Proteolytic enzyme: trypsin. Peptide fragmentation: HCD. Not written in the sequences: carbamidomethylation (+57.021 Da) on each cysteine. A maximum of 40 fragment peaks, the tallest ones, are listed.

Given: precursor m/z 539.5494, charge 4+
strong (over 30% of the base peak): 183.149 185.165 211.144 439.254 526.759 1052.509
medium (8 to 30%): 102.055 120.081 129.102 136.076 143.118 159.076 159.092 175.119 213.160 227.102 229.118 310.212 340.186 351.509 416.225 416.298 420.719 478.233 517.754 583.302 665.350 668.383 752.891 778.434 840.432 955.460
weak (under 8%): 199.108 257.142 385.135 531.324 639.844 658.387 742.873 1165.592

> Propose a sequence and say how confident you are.
IVPIVEPEILPDGDHDLKR (99%)

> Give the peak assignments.
102.055 = Imm-E | 175.119 = y1 | 183.149 = int(PI-CO) | 185.165 = a2 | 199.108 = int(EP-CO) | 211.144 = int(PI) | 213.160 = b2 | 227.102 = int(EP) | 229.118 = int(VE) | 310.212 = b3 | 340.186 = int(PEI) | 351.509 = y9+++ | 385.135 = int(PDGD) | 416.298 = y3 | 420.719 = y7++ | 439.254 = int(PIVE) | 478.233 = y8++ | 517.754 = y9-H2O++ | 526.759 = y9++ | 531.324 = y4 | 583.302 = y10++ | 639.844 = y11++ | 665.350 = int(PIVEPE) | 668.383 = y5 | 752.891 = y13++ | 840.432 = y7 | 955.460 = y8 | 1052.509 = y9 | 1165.592 = y10

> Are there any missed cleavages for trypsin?
1; cleavage was missed after K18.

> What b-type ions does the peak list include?
b2 and b3.

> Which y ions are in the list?
y1, y3, y4, y5, y7, y8, y9, y10, y11 and y13.